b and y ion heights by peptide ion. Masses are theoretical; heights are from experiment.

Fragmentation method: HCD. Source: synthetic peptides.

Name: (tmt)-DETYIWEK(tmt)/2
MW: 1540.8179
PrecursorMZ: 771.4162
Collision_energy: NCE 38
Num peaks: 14
345.197 81 b1
376.276 100 y1
474.240 54 b2
505.318 45 y2
575.287 55 b3
691.398 62 y3
738.351 81 b4
804.482 21 y4
851.435 53 b5
967.545 11 y5
1037.514 12 b6
1068.593 8 y6
1166.557 10 b7
1197.635 6 y7

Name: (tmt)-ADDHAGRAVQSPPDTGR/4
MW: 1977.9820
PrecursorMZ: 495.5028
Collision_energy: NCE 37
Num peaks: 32
175.119 11 y1
232.140 3 y2
273.138 10 y5^2+
301.207 3 b1
318.165 3 b7^3+
321.664 39 y6^2+
333.188 86 y3
334.664 22 b4^2+
341.844 2 b8^3+
370.182 5 b5^2+
374.867 7 b9^3+
398.693 1 b6^2+
416.234 36 b2
417.553 22 b10^3+
437.897 1 y13^3+
446.564 9 b11^3+
448.215 20 y4
476.744 7 b7^2+
478.914 2 b12^3+
483.583 3 y14^3+
512.262 11 b8^2+
531.261 64 b3
545.268 100 y5
561.796 28 b9^2+
620.823 11 y12^2+
625.826 43 b10^2+
642.321 27 y6
656.342 36 y13^2+
668.320 3 b4
669.342 26 b11^2+
729.353 10 y7
796.379 1 b6

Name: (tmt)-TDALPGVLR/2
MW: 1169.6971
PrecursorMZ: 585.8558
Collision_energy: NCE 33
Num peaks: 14
175.119 100 y1
271.176 13 y5^2+
288.203 2 y2
331.218 12 b1
446.245 57 b2
517.282 29 b3
541.346 31 y5
630.366 90 b4
654.430 8 y6
725.467 67 y7
784.440 38 b6
840.494 17 y8
883.509 43 b7
996.593 26 b8

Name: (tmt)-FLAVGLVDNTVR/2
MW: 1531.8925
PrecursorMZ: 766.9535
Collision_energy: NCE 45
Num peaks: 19
175.119 80 y1
274.187 15 y2
375.235 10 y3
377.239 100 b1
489.278 72 y4
490.323 63 b2
561.360 68 b3
604.305 5 y5
660.428 20 b4
703.373 2 y6
717.450 57 b5
816.457 1 y7
830.534 14 b6
873.479 6 y8
929.602 2 b7
972.547 3 y9
1043.584 5 y10
1044.629 5 b8
1156.668 3 y11

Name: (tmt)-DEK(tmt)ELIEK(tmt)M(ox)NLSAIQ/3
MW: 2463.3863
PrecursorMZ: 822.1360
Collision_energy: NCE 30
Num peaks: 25
147.076 100 y1
260.160 46 y2
331.198 5 y3
345.197 14 b1
416.252 5 b3^2+
418.230 8 y4
474.240 5 b2
480.774 27 b4^2+
531.314 3 y5
537.316 32 b5^2+
593.858 38 b6^2+
645.357 32 y6
658.379 24 b7^2+
817.455 11 y12^2+
837.008 16 b8^2+
910.526 8 b9^2+
967.547 11 b10^2+
1024.089 19 b11^2+
1060.605 5 y14^2+
1067.605 27 b12^2+
1103.124 59 b13^2+
1159.666 41 b14^2+
1278.693 5 y9
1315.751 3 b7
1391.777 3 y10

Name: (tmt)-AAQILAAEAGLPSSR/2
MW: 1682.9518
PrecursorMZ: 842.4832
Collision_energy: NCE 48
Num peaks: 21
175.119 33 y1
262.151 10 y2
301.207 75 b1
349.183 2 y3
372.244 66 b2
446.236 26 y4
500.303 100 b3
559.320 4 y5
613.387 49 b4
616.341 6 y6
687.378 17 y7
726.471 22 b5
797.508 15 b6
816.421 2 y8
868.545 6 b7
887.458 3 y9
958.495 5 y10
997.588 4 b8
1071.579 6 y11
1184.663 2 y12
1383.759 2 y14

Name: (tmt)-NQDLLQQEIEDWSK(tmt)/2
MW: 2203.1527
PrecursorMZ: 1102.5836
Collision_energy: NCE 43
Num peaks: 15
344.213 30 b1
376.276 23 y1
463.308 22 y2
472.272 14 b2
587.299 100 b3
649.387 21 y3
700.383 26 b4
764.414 6 y4
813.467 13 b5
893.457 3 y5
941.525 7 b6
1006.541 2 y6
1069.584 3 b7
1135.583 1 y7
1198.627 2 b8

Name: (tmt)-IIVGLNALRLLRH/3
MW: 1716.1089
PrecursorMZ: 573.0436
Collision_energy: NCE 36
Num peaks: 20
156.077 100 y1
312.178 3 y2
343.254 22 b1
404.269 2 y6^2+
425.262 5 y3
439.788 3 y7^2+
456.338 28 b2
538.346 10 y4
553.351 2 y9^2+
555.407 10 b3
581.862 3 y10^2+
590.392 9 b9^2+
612.428 37 b4
631.396 6 y11^2+
646.934 8 b10^2+
687.938 14 y12^2+
703.476 16 b11^2+
725.512 15 b5
839.555 7 b6
910.592 6 b7

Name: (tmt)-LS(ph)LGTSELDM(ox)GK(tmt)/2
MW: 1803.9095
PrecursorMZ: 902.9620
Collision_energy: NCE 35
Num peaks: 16
343.254 100 b1
376.276 49 y1
433.297 52 y2
510.253 14 b2
580.333 43 y3
680.358 6 b4
695.360 10 y4
808.444 26 y5
937.486 4 y6
997.480 4 b7
1024.518 7 y7
1110.565 4 b8
1125.566 3 y8
1182.587 11 y9
1225.591 9 b9
1295.671 8 y10

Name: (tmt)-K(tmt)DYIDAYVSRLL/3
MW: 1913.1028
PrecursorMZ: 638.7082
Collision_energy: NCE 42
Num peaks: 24
132.102 2 y1
245.186 5 y2
294.218 4 b1^2+
351.731 100 b2^2+
401.287 3 y3
433.263 21 b3^2+
488.319 5 y4
489.805 8 b4^2+
547.318 74 b5^2+
582.837 46 b6^2+
587.388 6 y5
664.369 24 b7^2+
702.455 3 b2
713.903 8 b8^2+
750.451 6 y6
757.419 4 b9^2+
821.488 33 y7
865.518 1 b3
936.515 16 y8
1049.599 4 y9
1093.629 2 b5
1164.667 2 b6
1212.662 8 y10
1327.689 4 y11

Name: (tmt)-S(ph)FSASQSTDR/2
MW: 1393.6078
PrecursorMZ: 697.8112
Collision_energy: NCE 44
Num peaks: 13
175.119 100 y1
290.146 7 y2
391.194 5 y3
397.169 7 b1
478.226 7 y4
606.284 4 y5
631.269 1 b3
693.316 7 y6
702.306 2 b4
764.353 6 y7
851.385 8 y8
998.454 6 y9
1105.476 2 b8

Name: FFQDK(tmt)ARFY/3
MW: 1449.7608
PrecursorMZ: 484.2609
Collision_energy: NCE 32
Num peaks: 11
182.081 3 y1
295.144 3 b2
329.150 2 y2
457.276 23 y5^2+
485.251 4 y3
514.790 31 y6^2+
556.288 6 y4
561.817 2 b7^2+
578.819 100 y7^2+
635.351 3 b8^2+
652.353 60 y8^2+